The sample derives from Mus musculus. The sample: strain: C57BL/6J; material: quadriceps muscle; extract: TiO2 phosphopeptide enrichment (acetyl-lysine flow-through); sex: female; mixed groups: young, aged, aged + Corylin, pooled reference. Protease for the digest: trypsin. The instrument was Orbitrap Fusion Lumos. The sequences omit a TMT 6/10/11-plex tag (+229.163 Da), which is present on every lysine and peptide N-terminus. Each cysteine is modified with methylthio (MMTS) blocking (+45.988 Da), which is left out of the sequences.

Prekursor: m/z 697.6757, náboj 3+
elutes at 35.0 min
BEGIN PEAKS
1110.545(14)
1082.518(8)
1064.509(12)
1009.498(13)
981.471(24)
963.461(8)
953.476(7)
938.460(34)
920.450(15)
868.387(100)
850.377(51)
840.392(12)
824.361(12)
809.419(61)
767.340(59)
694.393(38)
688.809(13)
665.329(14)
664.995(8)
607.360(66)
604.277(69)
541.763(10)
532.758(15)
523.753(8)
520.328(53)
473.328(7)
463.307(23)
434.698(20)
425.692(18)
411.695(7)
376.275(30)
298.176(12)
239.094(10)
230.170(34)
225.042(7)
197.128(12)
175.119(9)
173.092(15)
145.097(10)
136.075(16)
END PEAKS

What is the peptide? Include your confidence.
1) DSGDYTITAEN(+0.98)SSGSK [99%]

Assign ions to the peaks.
[(868.387, "b6"), (604.277, "b4"), (607.360, "y4"), (809.419, "y6"), (767.340, "b5"), (520.328, "y3"), (850.377, "b6-H2O"), (694.393, "y5"), (938.460, "y7"), (230.170, "cleaved tag"), (376.275, "y1"), (981.471, "b7"), (463.307, "y2"), (136.075, "Imm-Y"), (920.450, "y7-H2O"), (173.092, "TA internal"), (1110.545, "y9"), (1009.498, "y8"), (1064.509, "b8-H2O"), (840.392, "a6"), (145.097, "TA-CO internal"), (1082.518, "b8"), (963.461, "b7-H2O"), (953.476, "a7")]

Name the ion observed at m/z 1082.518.
The annotation at m/z 1082.518 is b8, which stands for the first 8 residues (DSGDYTIT), charge 1+.

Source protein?
Titin (Ttn, A2ASS6), residues 21151 to 21166.

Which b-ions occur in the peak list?
b4, b5, b6, b7 and b8.